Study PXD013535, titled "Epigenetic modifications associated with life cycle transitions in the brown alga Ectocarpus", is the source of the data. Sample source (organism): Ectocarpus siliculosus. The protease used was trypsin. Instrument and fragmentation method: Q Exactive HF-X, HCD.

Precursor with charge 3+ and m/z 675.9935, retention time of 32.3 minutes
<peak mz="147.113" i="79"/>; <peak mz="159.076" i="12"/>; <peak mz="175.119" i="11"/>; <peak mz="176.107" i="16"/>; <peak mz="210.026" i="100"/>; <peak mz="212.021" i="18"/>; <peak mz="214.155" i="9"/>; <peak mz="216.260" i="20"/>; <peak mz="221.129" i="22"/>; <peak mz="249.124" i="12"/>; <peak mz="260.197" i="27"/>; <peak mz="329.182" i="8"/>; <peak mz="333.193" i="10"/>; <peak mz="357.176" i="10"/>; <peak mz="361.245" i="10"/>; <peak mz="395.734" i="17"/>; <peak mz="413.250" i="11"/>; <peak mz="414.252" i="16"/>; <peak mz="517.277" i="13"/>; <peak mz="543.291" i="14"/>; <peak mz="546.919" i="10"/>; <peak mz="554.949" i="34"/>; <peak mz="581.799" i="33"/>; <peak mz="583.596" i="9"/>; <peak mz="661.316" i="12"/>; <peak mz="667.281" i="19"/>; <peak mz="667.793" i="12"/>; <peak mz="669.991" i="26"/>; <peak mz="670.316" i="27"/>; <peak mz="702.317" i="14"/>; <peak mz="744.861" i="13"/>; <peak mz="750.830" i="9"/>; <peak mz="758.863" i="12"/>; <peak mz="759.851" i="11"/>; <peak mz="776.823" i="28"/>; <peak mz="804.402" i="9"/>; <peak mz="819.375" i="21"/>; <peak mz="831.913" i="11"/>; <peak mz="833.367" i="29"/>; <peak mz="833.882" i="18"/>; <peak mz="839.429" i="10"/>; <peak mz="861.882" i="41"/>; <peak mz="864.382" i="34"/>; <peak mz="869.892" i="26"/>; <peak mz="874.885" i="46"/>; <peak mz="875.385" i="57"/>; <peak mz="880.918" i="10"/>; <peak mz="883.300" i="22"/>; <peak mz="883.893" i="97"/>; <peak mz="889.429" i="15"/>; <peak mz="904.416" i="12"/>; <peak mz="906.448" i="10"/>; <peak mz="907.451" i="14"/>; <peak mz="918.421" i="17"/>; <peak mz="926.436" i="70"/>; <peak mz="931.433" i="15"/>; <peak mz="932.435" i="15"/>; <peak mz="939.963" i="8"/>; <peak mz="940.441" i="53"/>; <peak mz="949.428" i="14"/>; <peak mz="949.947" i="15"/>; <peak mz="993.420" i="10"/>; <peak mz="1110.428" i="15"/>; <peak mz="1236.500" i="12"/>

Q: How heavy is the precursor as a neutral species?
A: Result 2024.959 Da; calc: (m/z − 1.00728) × 3.

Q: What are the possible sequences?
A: FTDTRQDEQDRC(+57.02)ITIK [99%]

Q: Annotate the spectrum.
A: y1 (147.113), y2 (260.197), y3 (361.245), y6^2 (395.734), y8^2 (517.277), y9^2 (581.799), y13^2 (831.913), y13^3 (554.949), y14^2 (889.429), b2 (249.124), b7 (864.382), b8 (993.420), b12^2 (776.823), b13^2 (833.367), b14^2 (883.893), b15^2 (940.441), y14-17^2 (880.918), b14-18^2 (874.885), b14-17^2 (875.385), b15-18^2 (931.433), a2 (221.129), precursor-18^3 (669.991), precursor-17^3 (670.316)